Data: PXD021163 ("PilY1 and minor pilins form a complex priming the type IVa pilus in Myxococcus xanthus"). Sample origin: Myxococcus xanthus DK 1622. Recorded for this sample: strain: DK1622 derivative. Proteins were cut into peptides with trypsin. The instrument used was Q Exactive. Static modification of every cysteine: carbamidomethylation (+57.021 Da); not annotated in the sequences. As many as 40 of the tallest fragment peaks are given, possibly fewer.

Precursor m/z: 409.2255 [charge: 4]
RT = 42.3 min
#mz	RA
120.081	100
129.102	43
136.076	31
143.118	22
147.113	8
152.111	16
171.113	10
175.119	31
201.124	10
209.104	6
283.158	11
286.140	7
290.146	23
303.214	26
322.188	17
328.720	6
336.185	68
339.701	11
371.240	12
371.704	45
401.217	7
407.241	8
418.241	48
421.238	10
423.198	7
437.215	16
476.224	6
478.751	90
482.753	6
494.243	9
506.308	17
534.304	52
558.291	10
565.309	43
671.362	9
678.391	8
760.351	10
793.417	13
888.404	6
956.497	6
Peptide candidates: {"RLTYHAVDLFDRK": 0.99}
Modifications: none
Chemical formula: C74H116N22O20
Explained intensity: 82%
Backbone bonds with an ion: 10 of 12
Source protein: Acyl-CoA dehydrogenase (MXAN_2969, Q1D845)
Taxon: Myxococcus xanthus
Order not shown by the fragments: R1-T3
Annotated peaks: y1+ = 147.113 | y2+ = 303.214 | y2++ = 152.111 | y3+ = 418.241 | y4+ = 565.309 | y4++ = 283.158 | y5+ = 678.391 | y5++ = 339.701 | y6+ = 793.417 | b3+ = 371.240 | b4+ = 534.304 | b5+ = 671.362 | b5++ = 336.185 | b6++ = 371.704 | b7++ = 421.238 | b8+ = 956.497 | b8++ = 478.751 | y1-H2O+ = 129.102 | y3-NH3+ = 401.217 | a4+ = 506.308 | int. AV-CO = 143.118 | int. AV = 171.113 | int. HA = 209.104 | int. AVD = 286.140 | int. HAVD = 423.198 | Imm-F = 120.081 | Imm-Y = 136.076